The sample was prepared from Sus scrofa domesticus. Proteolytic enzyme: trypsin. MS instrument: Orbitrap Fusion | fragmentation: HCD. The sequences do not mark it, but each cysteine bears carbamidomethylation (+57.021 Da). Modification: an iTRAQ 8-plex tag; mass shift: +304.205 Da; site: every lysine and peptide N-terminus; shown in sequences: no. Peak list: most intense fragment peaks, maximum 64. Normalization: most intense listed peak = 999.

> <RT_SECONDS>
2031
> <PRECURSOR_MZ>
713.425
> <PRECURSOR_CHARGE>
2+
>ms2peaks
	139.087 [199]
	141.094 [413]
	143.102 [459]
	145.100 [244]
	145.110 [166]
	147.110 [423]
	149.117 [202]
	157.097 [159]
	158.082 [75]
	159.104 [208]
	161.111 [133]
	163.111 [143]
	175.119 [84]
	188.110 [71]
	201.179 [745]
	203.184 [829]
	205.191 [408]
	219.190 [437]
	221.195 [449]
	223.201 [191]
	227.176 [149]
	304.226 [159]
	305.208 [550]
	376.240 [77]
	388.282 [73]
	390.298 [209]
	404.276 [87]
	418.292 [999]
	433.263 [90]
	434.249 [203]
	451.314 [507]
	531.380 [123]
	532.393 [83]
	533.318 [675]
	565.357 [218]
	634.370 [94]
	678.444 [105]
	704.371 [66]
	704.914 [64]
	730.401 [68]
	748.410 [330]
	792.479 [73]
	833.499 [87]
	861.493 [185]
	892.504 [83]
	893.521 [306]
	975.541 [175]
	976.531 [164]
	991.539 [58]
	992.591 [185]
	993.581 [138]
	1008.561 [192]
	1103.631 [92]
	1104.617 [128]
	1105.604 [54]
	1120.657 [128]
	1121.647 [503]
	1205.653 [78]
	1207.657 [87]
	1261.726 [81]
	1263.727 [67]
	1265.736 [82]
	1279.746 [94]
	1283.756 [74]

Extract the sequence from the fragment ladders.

The neutral mass is 1424.835 Da for the 2+ precursor at m/z 713.425.

y series (read from the C-terminus; start 19.018, water plus a proton):
y1 451.314: +432.296 = K(+304.21)
y2 565.357: +114.043 = N
y3 678.444: +113.087 = L/I
y4 792.479: +114.035 = N
y5 893.521: +101.042 = T
y6 1008.561: +115.040 = D
Difference between MH+ and the last y ion: 417.28 = L/I with the terminal +304.21

Reading the b ions from the N-terminus, with a proton (1.007) as the start:
b1 418.292: +417.285 = L/I with the terminal +304.21
b2 533.318: +115.026 = D
b3 634.370: +101.052 = T
b4 748.410: +114.040 = N
b5 861.493: +113.083 = L/I
b6 975.541: +114.048 = N
Spacing between the final b ion and MH+ minus water: 432.29 = K(+304.21)

Matched peptide: IDTNLNK. Calculated mass: 1424.845 Da. The masses do not tell L from I, so that choice is not read from the ladders.

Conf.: 99%
Marked peaks: 390.30 = a1 | 418.29 = b1 | 451.31 = y1 | 533.32 = b2 | 565.36 = y2 | 634.37 = b3 | 678.44 = y3 | 704.91 = p-NH3(2+) | 730.40 = b4-H2O | 748.41 = b4 | 792.48 = y4 | 833.50 = a5 | 861.49 = b5 | 893.52 = y5 | 975.54 = b6 | 991.54 = y6-NH3 | 1008.56 = y6